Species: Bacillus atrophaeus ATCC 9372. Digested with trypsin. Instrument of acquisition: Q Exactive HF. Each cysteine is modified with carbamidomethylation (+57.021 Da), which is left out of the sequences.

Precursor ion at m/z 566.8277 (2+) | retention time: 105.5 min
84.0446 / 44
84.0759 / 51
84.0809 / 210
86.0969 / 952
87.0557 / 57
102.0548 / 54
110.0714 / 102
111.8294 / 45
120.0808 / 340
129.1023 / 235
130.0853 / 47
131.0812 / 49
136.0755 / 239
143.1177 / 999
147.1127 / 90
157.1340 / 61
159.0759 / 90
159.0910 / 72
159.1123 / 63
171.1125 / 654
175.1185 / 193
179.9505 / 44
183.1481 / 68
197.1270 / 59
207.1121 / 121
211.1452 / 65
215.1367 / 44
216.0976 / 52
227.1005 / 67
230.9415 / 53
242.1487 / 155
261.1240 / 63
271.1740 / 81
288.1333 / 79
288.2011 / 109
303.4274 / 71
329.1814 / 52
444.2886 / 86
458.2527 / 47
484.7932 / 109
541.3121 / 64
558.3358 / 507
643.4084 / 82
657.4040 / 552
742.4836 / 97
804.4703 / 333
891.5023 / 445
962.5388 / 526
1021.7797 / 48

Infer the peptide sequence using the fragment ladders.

Neutral precursor mass: 1131.641 Da, from m/z 566.8277 at charge 2+.

Reading from the C-terminal end, the y series starts at water plus a proton (19.018):
y1 175.1185: +156.1007 = R
y2 288.2011: +113.0826 = L/I
y(n) 444.2886: +156.0875 = a gap that may be R, or G + V (this step gives no order)
y(n) 558.3358: +114.0472 = N
y(n) 657.4040: +99.0682 = V
y(n) 804.4703: +147.0663 = F
y(n) 891.5023: +87.0320 = S
y(n) 962.5388: +71.0365 = A
Taking the last y ion from MH+ leaves 170.11 = a gap that may be A + V, or G + L/I (this step gives no order)

Take a proton (1.007) as the start and read the b series from the N-terminus:
b2 171.1125: +170.1052 = a gap that may be A + V, or G + L/I (this step gives no order)
b3 242.1487: +71.0362 = A
b4 329.1814: +87.0327 = S

These steps get as far as [170.1052]ASFVN[156.0875]LR, leaving the gaps open. Each L may be isoleucine.

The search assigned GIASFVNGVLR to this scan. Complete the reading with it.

GI weighs 170.106, for the gap of 170.1052.
GV weighs 156.090, for the gap of 156.0875.
Whole peptide: calculated 1131.640 Da, measured 1131.641.

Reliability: almost certain, 99%
Ion assignments: 175.1185 [y1], 288.2011 [y2], 444.2886 [y4], 558.3358 [y5], 657.4040 [y6], 804.4703 [y7], 891.5023 [y8], 962.5388 [y9], 171.1125 [b2], 242.1487 [b3], 329.1814 [b4], 271.1740 [y2-NH3], 541.3121 [y5-NH3], 143.1177 [a2], 131.0812 [AS-CO internal], 159.0759 [AS internal], 86.0969 [imm L/I], 87.0557 [imm N], 120.0808 [imm F]